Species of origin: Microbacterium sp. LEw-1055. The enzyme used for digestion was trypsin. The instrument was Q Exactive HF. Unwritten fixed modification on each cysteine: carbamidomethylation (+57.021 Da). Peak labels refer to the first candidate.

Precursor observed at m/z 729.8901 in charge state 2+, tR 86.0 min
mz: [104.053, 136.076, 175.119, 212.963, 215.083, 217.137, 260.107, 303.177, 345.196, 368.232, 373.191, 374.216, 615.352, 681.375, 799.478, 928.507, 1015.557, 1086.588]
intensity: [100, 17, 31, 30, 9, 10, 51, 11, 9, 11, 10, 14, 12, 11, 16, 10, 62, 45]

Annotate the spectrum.
175.119 = y1; 303.177 = y2; 374.216 = y3; 615.352 = y5; 799.478 = y7; 1015.557 = y9; 1086.588 = y10; 260.107 = b3; 373.191 = b4; 345.196 = a4; 104.053 = imm. M

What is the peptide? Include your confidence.
AGMLASEALQLAQR
Confidence: very strong
Close rivals: none